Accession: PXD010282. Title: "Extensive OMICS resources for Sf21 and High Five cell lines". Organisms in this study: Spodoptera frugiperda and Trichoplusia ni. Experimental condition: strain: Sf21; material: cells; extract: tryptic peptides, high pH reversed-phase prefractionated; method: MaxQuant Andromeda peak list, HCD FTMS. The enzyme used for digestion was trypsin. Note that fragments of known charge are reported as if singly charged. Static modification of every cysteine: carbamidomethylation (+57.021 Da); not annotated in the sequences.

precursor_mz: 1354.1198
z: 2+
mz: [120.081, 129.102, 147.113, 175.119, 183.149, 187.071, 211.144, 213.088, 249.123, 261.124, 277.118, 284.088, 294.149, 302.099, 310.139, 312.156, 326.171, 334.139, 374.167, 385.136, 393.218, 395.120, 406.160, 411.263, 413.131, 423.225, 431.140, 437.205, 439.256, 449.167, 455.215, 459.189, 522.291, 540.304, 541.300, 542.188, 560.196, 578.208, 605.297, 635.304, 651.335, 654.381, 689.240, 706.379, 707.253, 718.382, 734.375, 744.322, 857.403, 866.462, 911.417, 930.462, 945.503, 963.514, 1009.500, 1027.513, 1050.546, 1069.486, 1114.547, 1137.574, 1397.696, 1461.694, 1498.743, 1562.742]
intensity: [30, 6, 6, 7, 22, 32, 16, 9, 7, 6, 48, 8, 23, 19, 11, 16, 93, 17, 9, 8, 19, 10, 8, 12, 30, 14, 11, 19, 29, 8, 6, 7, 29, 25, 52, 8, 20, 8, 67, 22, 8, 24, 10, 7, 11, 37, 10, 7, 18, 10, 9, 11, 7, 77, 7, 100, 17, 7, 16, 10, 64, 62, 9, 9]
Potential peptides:
* EN(deam)GEFEPLDLTPYSSPPDLPDVM(ox)K	95%
Calculated monoisotopic mass: 2706.2258 Da | Intensity explained: 86% | Backbone bonds with an ion: 14 of 23 | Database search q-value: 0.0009 | Measured neutral mass: 2706.225 Da | Stretches of unproven order: E1-G3, P7-L10, P12-S14, P17-D18, P20-D21
Peaks accounted for: Imm-F 120.081; y1-H2O 129.102; y1 147.113; int PL-CO 183.149; int GE 187.071; int PL 211.144; int PD 213.088; int PY 261.124; y2-NH3 277.118; b3-H2O 284.088; y2 294.149; b3 302.099; int PPD 310.139; int PDV 312.156; int PLD 326.171; int GEF 334.139; y3 393.218; int EFE 406.160; b4-H2O 413.131; int PPDL 423.225; b4 431.140; int PLDL 439.256; int N(deam)GEF 449.167; int EPLD 455.215; int PDVM(ox) 459.189; int PLDLT 540.304; y5-CH4SO 541.300; b5-H2O 560.196; b5 578.208; y5 605.297; int PPDLPD 635.304; y6-CH4SO 654.381; b6-H2O 689.240; b6 707.253; y6 718.382; y8-CH4SO 866.462; y8 930.462; y9-CH4SO 963.514; y9-H2O 1009.500; y9 1027.513; y10-CH4SO 1050.546; y10 1114.547; y11-CH4SO 1137.574; y13-CH4SO 1397.696; y13 1461.694; y14-CH4SO 1498.743; y14 1562.742